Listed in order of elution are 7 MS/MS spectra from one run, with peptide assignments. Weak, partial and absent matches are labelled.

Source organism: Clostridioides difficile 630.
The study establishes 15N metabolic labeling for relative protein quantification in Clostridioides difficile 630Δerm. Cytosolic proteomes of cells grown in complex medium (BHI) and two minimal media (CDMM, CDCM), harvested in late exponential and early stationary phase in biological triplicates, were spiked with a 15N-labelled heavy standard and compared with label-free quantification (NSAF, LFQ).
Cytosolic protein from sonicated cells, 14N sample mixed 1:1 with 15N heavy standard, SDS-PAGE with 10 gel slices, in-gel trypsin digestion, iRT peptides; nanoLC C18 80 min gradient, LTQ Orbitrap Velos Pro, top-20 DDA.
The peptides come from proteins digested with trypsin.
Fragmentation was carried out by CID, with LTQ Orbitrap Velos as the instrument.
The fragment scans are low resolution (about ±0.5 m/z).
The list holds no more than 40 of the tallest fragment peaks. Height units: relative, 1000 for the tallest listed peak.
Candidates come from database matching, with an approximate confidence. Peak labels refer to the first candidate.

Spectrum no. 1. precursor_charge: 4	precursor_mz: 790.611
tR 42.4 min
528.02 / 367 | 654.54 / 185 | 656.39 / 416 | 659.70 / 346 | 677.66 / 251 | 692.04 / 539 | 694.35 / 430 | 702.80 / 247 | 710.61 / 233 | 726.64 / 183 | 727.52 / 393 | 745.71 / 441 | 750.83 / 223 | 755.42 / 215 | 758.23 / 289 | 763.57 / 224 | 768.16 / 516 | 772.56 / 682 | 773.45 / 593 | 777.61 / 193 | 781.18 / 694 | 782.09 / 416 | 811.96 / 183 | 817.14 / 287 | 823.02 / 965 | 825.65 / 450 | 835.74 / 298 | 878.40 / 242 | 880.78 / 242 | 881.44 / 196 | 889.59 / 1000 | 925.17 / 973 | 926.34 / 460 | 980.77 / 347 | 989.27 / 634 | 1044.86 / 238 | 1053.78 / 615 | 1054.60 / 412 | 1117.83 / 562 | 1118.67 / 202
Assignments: 694.35 is y6 | 710.61 is y13^2 | 825.65 is y15^2 | 889.59 is y16^2 | 925.17 is y17^2 | 989.27 is y18^2 | 1053.78 is y19^2 | 702.80 is y19^3 | 726.64 is y20^3 | 1117.83 is y21^2 | 745.71 is y21^3 | 811.96 is y23^3 | 835.74 is y24^3 | 878.40 is y25^3 | 656.39 is b6 | 727.52 is b7
First choice: AAQEQQAAQGAEQAQDN(deam)GPKDDNVVDADFK (moderate, 70%); or AAQEQQAAQGAEQAQDNGPKDDN(deam)VVDADFK (very low, 10%)
Measured neutral mass: 3158.415 Da

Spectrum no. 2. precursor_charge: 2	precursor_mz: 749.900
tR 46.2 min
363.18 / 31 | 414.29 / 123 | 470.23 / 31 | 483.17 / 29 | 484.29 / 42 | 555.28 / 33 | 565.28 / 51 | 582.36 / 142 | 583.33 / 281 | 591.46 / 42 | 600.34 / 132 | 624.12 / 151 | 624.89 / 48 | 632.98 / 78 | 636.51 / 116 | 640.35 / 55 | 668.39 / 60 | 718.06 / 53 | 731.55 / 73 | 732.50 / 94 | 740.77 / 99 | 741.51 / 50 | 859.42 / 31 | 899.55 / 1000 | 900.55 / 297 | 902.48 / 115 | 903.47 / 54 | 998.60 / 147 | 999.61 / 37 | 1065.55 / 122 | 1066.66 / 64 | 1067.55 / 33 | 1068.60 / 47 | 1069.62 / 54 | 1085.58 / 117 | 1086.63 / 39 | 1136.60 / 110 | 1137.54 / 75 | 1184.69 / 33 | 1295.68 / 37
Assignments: 414.29 is y4 | 899.55 is y8 | 998.60 is y9 | 1069.62 is y10 | 1184.69 is y11 | 636.51 is y12^2 | 600.34 is b6 | 1085.58 is b10 | 1295.68 is b12 | 483.17 is b5-H2O | 484.29 is b5-NH3 | 582.36 is b6-H2O | 583.33 is b6-NH3 | 1068.60 is b10-NH3 | 740.77 is p-H2O^2 | 900.55 is y8+i | 999.61 is y9+i | 1086.63 is b10+i
First choice: LNSN(deam)AVPM(ox)QLPIGK (high, 85%); or LN(deam)SNAVPM(ox)QLPIGK (very low, 10%)
Elemental formula: C65H111N17O21S
Organism: Clostridioides difficile
Measured neutral mass: 1497.785 Da

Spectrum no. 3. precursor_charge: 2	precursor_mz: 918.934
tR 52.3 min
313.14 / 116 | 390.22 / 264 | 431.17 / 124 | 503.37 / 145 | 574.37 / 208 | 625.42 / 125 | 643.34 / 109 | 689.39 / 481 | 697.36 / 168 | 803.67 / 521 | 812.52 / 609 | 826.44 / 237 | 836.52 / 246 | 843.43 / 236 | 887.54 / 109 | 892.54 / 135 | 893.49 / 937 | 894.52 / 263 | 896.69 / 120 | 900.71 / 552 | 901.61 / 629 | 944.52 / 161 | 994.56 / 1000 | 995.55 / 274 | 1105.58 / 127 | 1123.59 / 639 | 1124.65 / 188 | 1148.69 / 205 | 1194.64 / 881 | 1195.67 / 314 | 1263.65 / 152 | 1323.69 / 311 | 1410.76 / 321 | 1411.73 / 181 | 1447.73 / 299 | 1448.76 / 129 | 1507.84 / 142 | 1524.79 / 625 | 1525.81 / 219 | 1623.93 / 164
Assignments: 390.22 is y3 | 503.37 is y4 | 574.37 is y5 | 689.39 is y6 | 836.52 is y7 | 893.49 is y8 | 994.56 is y9 | 1123.59 is y10 | 1194.64 is y11 | 1323.69 is y12 | 1410.76 is y13 | 1524.79 is y14 | 1623.93 is y15 | 812.52 is y15^2 | 313.14 is b3 | 643.34 is b6 | 843.43 is b8 | 944.52 is b9 | 1148.69 is b11 | 1263.65 is b12 | 1447.73 is b14 | 1105.58 is y10-H2O | 803.67 is y15-H2O^2 | 625.42 is b6-H2O | 697.36 is b7-NH3 | 826.44 is b8-NH3 | 894.52 is y8+i | 995.55 is y9+i | 1124.65 is y10+i | 1195.67 is y11+i | 1411.73 is y13+i | 1448.76 is b14+i | 1525.81 is y14+i
First choice: NVVNSEAETGFDALNEK (very high, 99%)
Elemental formula: C77H121N21O31
Organism: Clostridioides difficile
Measured neutral mass: 1835.853 Da
Specificity: one end was not made by the enzyme

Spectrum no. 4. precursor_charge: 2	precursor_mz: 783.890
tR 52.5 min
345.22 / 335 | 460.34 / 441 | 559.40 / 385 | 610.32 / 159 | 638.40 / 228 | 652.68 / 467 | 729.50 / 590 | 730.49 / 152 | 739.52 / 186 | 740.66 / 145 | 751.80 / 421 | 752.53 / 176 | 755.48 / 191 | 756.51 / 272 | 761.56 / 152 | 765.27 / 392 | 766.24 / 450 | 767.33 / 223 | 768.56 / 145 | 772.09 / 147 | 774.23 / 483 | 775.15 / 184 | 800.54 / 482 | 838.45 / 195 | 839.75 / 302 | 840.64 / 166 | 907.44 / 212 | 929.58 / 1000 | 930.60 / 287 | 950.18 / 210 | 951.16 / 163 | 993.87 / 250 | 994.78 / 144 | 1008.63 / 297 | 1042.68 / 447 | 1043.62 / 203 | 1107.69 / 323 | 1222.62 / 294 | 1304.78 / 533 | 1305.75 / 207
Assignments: 345.22 is y3 | 460.34 is y4 | 559.40 is y5 | 729.50 is y7 | 800.54 is y8 | 929.58 is y9 | 1042.68 is y10 | 1304.78 is y12 | 638.40 is b5 | 838.45 is b7 | 1008.63 is b9 | 1107.69 is b10 | 1222.62 is b11 | 610.32 is a5 | 739.52 is a6 | 730.49 is y7+i | 930.60 is y9+i | 1043.62 is y10+i | 1305.75 is y12+i
First choice: YVN(deam)M(ox)IEAGIVDPTK (very high, 98%)
Elemental formula: C69H111N15O24S
Organism: Clostridioides difficile
Measured neutral mass: 1565.765 Da

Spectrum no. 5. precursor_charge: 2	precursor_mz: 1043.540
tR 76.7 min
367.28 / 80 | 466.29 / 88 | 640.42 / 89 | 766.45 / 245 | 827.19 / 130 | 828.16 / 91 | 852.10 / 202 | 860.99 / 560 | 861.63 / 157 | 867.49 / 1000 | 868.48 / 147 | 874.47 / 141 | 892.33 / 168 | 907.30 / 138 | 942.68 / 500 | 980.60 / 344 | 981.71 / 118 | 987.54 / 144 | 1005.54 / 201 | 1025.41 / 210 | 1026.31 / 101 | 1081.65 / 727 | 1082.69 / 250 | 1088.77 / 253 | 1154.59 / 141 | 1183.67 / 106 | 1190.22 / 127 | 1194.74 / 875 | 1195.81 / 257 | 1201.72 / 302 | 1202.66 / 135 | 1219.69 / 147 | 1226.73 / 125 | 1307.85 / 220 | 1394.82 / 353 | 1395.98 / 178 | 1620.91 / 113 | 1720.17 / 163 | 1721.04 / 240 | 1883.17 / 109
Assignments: 367.28 is y3 | 466.29 is y4 | 766.45 is y7 | 867.49 is y8 | 980.60 is y9 | 1081.65 is y10 | 1194.74 is y11 | 1307.85 is y12 | 1394.82 is y13 | 1721.04 is y16 | 860.99 is y16^2 | 942.68 is y17^2 | 892.33 is b8 | 1005.54 is b9 | 1219.69 is b11 | 1620.91 is b15 | 852.10 is y16-H2O^2 | 874.47 is b8-H2O | 987.54 is b9-H2O | 1201.72 is b11-H2O | 868.48 is y8+i | 981.71 is y9+i | 1082.69 is y10+i | 1195.81 is y11+i | 1395.98 is y13+i
First choice: N(deam)SYPTQSILTITSNVVYGK (high, 95%)
Elemental formula: C93H148N22O32
Organism: Clostridioides difficile
Measured neutral mass: 2085.065 Da

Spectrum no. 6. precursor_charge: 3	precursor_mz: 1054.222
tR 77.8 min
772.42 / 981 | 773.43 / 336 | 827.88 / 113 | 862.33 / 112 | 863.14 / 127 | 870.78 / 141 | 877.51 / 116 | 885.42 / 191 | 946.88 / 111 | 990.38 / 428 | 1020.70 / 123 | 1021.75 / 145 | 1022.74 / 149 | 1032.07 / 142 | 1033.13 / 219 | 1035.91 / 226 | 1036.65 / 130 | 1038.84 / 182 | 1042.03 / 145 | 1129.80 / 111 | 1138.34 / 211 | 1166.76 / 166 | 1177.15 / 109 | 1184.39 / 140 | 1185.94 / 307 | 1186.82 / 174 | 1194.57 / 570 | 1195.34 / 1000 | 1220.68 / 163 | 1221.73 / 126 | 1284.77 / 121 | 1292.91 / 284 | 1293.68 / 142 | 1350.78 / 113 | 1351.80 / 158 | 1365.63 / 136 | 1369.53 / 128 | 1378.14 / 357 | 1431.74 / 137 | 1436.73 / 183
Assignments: 772.42 is y8 | 885.42 is y9 | 1220.68 is y12 | 1436.73 is y14 | 946.88 is y19^2 | 1166.76 is b11 | 1138.34 is b22^2 | 1194.57 is b23^2 | 1292.91 is b25^2 | 1378.14 is b27^2 | 773.43 is y8+i | 1221.73 is y12+i
First choice: VDIGDKVVQIVTGATNISEGDYIPVAVN(deam)GSK selected as M+1 (low, 50%)
Measured neutral mass: 3159.644 Da (M+1 peak)

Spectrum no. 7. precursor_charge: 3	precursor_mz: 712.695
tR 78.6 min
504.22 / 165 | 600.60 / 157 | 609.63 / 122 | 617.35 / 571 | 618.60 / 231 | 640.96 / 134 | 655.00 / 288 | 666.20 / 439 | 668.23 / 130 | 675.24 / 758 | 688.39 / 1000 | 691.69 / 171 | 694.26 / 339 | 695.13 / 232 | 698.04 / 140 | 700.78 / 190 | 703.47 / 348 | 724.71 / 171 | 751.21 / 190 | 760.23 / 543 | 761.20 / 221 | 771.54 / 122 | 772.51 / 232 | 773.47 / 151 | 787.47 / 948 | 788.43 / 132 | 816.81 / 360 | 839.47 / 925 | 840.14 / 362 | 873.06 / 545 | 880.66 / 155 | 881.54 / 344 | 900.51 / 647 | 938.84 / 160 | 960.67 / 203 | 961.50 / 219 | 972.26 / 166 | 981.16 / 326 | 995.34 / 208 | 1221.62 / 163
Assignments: 504.22 is y4 | 617.35 is y5 | 688.39 is y6 | 787.47 is y7 | 900.51 is y8 | 675.24 is b12^2 | 724.71 is b13^2 | 760.23 is b14^2 | 995.34 is b18^2 | 816.81 is b15^2 or y14^2 | 881.54 is b16^2 or y15^2 | 938.84 is b17^2 or y16^2 | 788.43 is y7+i
First choice: GN(deam)SDEEKFQSLLVAIEDLK (high, 90%)
Elemental formula: C93H150N22O35
Organism: Clostridioides difficile
Measured neutral mass: 2135.063 Da